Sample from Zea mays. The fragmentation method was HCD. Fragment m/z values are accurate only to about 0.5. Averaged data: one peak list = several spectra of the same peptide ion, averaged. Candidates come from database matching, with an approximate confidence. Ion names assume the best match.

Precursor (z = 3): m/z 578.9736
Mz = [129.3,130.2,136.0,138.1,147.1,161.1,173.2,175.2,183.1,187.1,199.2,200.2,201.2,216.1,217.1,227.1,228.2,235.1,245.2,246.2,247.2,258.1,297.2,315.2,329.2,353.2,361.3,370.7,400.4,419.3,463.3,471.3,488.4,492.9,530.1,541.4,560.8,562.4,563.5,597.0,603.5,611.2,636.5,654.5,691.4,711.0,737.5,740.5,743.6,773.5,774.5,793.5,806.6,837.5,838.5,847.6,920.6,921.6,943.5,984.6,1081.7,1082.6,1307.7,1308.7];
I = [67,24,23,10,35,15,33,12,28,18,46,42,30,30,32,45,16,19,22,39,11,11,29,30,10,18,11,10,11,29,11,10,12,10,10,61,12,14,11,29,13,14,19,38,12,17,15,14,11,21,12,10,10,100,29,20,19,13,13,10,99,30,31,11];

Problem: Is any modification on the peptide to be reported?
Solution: Negative.

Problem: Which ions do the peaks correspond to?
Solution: 147.1 -> y1 +K, 488.4 -> y4 +LVE, 603.5 -> y5 +D, 740.5 -> y6 +H, 370.7 -> y6^2, 837.5 -> y7 +P, 419.3 -> y7^2, 984.6 -> y8 +F, 492.9 -> y8^2, 329.2 -> y8^3, 1081.7 -> y9 +P, 541.4 -> y9^2, 1307.7 -> y11 +PE, 711.0 -> y12^2 +L, 315.2 -> b3 +VTN, 129.3 -> y1-H2O, 258.1 -> y2-H2O, 471.3 -> y4-NH3, 597.0 -> y10-H2O^2, 183.1 -> b2-H2O, 297.2 -> b3-H2O, 636.5 -> b6-H2O, 173.2 -> a2, 654.5 -> b6 or y11^2, 838.5 -> y7+i, 1082.6 -> y9+i, 1308.7 -> y11+i

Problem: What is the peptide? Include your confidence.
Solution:
1. VTNLPEPFPHDLVEK [99%]

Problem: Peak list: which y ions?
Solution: y1, y4, y5, y6, y7, y8, y9, y11 and y12.

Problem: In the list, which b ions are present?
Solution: b3.

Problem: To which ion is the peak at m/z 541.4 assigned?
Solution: Ion y9^2 is the peak at m/z 541.4: the last 9 residues (PFPHDLVEK), charge 2+.